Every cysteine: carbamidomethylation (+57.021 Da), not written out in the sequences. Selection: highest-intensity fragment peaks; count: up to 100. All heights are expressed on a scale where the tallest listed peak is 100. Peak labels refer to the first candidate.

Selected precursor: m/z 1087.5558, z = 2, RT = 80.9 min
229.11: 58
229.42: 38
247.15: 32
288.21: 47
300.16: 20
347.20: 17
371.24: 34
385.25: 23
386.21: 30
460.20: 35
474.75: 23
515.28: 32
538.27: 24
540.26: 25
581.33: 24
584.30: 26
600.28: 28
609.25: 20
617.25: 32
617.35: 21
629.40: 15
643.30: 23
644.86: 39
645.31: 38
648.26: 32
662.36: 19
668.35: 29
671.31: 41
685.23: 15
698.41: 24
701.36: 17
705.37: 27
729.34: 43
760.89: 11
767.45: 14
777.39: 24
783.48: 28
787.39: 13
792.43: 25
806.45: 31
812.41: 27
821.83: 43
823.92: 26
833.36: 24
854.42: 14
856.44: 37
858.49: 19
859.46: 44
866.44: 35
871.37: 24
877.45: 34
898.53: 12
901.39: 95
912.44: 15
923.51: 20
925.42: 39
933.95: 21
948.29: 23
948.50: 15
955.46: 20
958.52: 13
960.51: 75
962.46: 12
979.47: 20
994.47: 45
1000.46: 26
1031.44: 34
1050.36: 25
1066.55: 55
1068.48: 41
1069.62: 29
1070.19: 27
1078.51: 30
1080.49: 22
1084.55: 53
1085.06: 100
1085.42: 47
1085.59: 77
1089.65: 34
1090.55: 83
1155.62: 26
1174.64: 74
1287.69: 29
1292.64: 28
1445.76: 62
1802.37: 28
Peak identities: 288.21 = y2; 859.46 = y8; 960.51 = y9; 1174.64 = y11; 1445.76 = y14; 386.21 = b3; 729.34 = b6; 901.39 = b8; 1000.46 = b9
Match: [Acetyl]-MLVDDIGDVTITNDGATILR
Est. probability: 0.35
Other contenders: none of these, probability 0.65
Measured neutral mass: 2173.097 Da

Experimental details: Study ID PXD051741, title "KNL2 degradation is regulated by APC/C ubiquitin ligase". Species sampled: Arabidopsis thaliana. Sample details: extract: IgG bead affinity purification, in-gel tryptic digest. Proteolytic enzyme: trypsin. The measurements were made on maXis.